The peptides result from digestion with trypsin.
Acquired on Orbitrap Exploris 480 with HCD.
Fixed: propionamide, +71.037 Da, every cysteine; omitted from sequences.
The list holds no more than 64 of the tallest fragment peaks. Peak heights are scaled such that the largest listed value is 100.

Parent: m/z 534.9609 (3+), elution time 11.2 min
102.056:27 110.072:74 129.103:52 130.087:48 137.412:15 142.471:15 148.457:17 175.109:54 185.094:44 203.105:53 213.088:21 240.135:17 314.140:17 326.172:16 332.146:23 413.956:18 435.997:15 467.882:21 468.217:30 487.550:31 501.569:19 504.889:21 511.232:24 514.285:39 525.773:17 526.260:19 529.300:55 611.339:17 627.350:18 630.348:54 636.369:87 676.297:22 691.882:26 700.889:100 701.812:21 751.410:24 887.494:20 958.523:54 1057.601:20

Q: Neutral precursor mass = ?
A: A neutral mass of 1601.861 Da follows from (m/z − 1.00728) × 3.

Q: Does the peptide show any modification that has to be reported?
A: No modification to report.

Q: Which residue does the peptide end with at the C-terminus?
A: K, lysine.

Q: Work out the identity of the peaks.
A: imm(E) (102.06) | y1-18 (129.10) | y1-17 (130.09) | a2 (175.11) | b2-18 (185.09) | b2 (203.11) | b3-18 (314.14) | b3 (332.15) | y9(2+) (529.30) | y5 (630.35) | y11(2+) (636.37) | y12-18(2+) (691.88) | y12(2+) (700.89) | y13(2+) (751.41) | y7 (887.49) | y8 (958.52) | y9 (1057.60)

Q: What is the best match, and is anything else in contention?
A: TTETLVAEKPEKEK (confident)

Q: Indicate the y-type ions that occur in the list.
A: y5, y7, y8, y9, y11, y12 and y13.

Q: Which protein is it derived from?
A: Chaperonin GroEL (groL, A0A6N7INE3, Desulfofundulus thermobenzoicus), residues 515 to 528; it is shared, with other genes numbering 1.